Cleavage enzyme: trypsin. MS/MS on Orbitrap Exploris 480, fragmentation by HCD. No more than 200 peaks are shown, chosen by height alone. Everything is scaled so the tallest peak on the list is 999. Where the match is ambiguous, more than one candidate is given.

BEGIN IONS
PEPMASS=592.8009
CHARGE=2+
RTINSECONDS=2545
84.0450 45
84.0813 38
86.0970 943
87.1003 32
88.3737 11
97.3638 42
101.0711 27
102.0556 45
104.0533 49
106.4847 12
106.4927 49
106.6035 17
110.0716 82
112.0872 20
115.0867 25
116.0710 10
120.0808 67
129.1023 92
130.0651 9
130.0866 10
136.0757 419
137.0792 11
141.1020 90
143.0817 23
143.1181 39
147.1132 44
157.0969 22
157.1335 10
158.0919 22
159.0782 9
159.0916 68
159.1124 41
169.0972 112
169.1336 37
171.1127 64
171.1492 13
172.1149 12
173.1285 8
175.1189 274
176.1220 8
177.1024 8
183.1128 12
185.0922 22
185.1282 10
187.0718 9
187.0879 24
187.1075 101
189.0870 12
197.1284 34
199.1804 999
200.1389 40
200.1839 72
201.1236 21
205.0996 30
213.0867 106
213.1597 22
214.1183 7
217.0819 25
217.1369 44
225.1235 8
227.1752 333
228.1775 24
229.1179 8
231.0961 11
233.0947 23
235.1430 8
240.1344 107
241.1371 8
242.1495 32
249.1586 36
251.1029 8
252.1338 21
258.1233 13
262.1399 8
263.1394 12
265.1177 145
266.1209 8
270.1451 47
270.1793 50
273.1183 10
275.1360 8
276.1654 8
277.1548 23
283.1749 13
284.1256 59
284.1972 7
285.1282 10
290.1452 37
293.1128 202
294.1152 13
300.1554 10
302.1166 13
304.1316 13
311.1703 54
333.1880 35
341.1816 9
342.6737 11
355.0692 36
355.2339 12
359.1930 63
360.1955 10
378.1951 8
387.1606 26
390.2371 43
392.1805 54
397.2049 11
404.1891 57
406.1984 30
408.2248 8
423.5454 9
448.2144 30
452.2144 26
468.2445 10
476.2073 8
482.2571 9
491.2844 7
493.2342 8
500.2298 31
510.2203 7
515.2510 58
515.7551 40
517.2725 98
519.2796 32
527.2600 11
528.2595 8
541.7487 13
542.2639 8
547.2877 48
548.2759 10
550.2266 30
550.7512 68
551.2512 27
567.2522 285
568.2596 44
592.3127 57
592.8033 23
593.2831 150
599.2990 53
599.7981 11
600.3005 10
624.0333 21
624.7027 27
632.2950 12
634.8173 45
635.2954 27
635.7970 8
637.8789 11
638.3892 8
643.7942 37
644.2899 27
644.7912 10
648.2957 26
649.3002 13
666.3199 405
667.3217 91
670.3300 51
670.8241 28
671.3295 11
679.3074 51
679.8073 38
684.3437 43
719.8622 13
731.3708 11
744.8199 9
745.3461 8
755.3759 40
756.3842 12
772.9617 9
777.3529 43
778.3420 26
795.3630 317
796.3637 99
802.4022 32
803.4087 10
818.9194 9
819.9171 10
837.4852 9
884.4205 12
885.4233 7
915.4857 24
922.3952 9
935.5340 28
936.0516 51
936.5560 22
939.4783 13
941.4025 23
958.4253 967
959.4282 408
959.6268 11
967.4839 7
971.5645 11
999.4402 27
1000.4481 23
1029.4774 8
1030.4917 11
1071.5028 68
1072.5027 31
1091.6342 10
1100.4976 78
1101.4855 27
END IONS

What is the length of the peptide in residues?
Number of residues: 9.

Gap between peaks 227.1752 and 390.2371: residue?
A difference of 163.0619 is observed; it matches tyrosine (Y), residue mass 163.0633.

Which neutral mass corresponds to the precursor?
M = (m/z − 1.00728) × 2 = 1183.587 Da.

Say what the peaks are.
84.0450 → immonium E-18
86.0970 → immonium L/I
87.1003 → immonium L/I 13C
102.0556 → immonium E
112.0872 → immonium R-17
136.0757 → immonium Y
137.0792 → immonium Y 13C
158.0919 → y(1)-17
175.1189 → y(1)
176.1220 → y(1) 13C
199.1804 → a(2)
200.1839 → a(2) 13C
201.1236 → internal-EV-28
227.1752 → b(2)
228.1775 → b(2) 13C
229.1179 → internal-EV
235.1430 → internal-VY-28
249.1586 → internal-IY-28
263.1394 → internal-VY
265.1177 → internal-YE-28
266.1209 → internal-YE-28 13C
273.1183 → y(2)-17
277.1548 → internal-IY
284.1256 → y(4)^2
290.1452 → y(2)
293.1128 → internal-YE
294.1152 → internal-YE 13C
387.1606 → y(3)-17
390.2371 → b(3)
392.1805 → internal-YEV
404.1891 → y(3)
406.1984 → internal-IYE
491.2844 → a(4)
519.2796 → b(4)
550.2266 → y(4)-17
567.2522 → y(4)
568.2596 → y(4) 13C
592.8033 → prec^2
666.3199 → y(5)
667.3217 → y(5) 13C
777.3529 → y(6)-18
778.3420 → y(6)-17
795.3630 → y(6)
796.3637 → y(6) 13C
941.4025 → y(7)-17
958.4253 → y(7)
959.4282 → y(7) 13C
1071.5028 → y(8)
1072.5027 → y(8) 13C

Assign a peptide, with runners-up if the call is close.
LIYEVYNDR 0.99
Likely co-fragmented peptide: VSTMAWTDEAHVDASR (3+, m/z 592.61): b(2) 187.1075, y(3) 333.1880, y(4) 448.2144, y(6) 684.3437, y(7) 755.3759, y(8) 884.4205, y(10) 1100.4976